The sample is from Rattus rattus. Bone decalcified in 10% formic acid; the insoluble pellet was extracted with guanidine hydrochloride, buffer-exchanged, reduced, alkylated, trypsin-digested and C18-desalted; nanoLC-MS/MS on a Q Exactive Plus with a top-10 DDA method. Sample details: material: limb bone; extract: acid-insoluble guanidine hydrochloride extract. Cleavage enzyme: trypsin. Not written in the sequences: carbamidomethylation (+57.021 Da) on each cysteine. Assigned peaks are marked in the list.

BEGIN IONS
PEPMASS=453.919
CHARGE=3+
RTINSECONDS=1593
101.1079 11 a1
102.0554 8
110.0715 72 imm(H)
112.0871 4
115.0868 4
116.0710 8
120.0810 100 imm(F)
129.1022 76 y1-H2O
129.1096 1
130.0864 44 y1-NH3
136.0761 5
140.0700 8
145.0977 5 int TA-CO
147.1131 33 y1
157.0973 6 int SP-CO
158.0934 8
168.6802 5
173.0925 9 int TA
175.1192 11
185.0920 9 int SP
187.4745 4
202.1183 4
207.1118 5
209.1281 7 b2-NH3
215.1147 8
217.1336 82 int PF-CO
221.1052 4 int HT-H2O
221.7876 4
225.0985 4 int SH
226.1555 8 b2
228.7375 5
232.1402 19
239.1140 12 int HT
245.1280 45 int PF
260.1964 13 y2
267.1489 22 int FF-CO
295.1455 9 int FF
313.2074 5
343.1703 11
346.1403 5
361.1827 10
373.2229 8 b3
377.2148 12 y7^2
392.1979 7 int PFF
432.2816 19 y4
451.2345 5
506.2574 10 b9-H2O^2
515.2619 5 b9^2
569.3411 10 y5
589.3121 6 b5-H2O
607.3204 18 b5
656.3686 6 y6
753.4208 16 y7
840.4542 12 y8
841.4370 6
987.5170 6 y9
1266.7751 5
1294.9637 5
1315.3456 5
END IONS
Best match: KPFFSPSHTALK
Match confidence: confident, 99%
Modified residues: none
Monoisotopic mass: 1358.7347 Da
Explained intensity: 81%
Protein: Asporin (Aspn, A0A1W2Q6A1)
Protein positions: 26-37
Peptide ends: one end was not made by the enzyme
Stretches of unproven order: K1-P2